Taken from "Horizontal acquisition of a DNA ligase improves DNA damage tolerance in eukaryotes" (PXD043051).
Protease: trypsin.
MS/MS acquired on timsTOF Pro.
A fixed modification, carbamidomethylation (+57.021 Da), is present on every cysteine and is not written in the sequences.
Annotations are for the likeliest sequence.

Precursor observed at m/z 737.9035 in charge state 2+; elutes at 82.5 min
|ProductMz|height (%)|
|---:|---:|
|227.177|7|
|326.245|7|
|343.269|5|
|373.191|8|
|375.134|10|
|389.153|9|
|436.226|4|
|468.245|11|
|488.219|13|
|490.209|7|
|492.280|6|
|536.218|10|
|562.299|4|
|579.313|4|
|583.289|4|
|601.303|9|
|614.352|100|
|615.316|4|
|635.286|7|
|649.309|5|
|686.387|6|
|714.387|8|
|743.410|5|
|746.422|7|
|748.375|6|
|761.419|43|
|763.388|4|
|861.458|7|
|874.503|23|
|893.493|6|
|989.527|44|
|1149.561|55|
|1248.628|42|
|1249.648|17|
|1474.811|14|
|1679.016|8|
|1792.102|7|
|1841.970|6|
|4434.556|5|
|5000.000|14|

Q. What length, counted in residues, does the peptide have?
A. The peptide is 12 residues long.

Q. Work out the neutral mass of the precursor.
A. M = (m/z − 1.00728) × 2 = 1473.792 Da.

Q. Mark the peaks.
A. 614.352: y5; 761.419: y6 +F; 874.503: y7 +L; 989.527: y8 +D; 1149.561: y9 +C; 1248.628: y10 +V; 227.177: b2 +LL; 326.245: b3 +V; 601.303: b5 +CD; 714.387: b6 +L; 861.458: b7 +F; 743.410: y6-H2O; 583.289: b5-H2O; 686.387: a6; 373.191: internal-LVC; 375.134: internal-VCD; 468.245: internal-PQIE; 488.219: internal-LVCD; 536.218: internal-CDLF

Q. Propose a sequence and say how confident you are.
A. LLVCDLFPQIEK
Reliability: near certain

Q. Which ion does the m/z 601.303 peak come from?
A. m/z 601.303 is due to b5, that is, the first 5 residues (LLVCD), charge 1+.

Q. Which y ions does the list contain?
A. y5, y6, y7, y8, y9 and y10.

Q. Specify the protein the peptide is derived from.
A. Uncharacterized protein (OKA104_LOCUS6405, A0A818MZF9, Adineta steineri), residues 896 to 907 (shared; other genes: 5).